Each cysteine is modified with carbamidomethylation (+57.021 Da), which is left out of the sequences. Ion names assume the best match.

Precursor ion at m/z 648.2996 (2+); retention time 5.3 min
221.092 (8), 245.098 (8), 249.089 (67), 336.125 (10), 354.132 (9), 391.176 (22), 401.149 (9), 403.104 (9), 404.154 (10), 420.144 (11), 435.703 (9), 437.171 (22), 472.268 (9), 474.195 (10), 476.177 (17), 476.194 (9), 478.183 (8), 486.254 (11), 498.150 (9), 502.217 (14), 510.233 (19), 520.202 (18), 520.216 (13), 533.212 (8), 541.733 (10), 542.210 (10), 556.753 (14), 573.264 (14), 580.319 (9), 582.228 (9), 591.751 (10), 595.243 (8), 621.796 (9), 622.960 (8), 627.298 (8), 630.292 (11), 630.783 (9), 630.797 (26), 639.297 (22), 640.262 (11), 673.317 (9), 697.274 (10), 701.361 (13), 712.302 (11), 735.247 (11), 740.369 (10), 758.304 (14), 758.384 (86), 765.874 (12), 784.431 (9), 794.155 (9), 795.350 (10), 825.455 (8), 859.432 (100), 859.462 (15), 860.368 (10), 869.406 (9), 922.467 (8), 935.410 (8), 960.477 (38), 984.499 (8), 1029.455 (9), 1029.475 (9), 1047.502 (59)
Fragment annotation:
  221.092 internal-GY
  336.125 b3
  420.144 b4-NH3
  437.171 b4
  502.217 b9-NH3(2+)
  520.216 b5-H2O
  595.243 b6
  639.297 parent-H2O(2+)
  701.361 y5
  740.369 y6-H2O
  758.304 b7
  758.384 y6
  859.432 y7
  960.477 y8
  1029.475 y9-H2O
  1047.502 y9
Rank 1: [Gln->pyro-Glu]-QHSTTGYVYTR
Estimated confidence: near certain, 99%
Modifications: cyclisation to pyroglutamate on the N-terminus
Elemental formula: C57H82N16O19
Monoisotopic mass: 1294.5942 Da
Precursor mass error: -7.4 ppm
Share of listed intensity explained: 43%
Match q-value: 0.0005
Protein match: Adenylate kinase 9 (Ak9, G3UYQ4)
Precursor neutral mass: 1294.585 Da
Residues the ladder does not order: Q1-H2, V8-R11

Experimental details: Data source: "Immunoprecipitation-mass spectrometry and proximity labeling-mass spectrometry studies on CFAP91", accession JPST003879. Sample source (organism): Mus musculus. The sample: method: nanoLC-MS/MS, timsTOF Pro. Proteolytic enzyme: trypsin.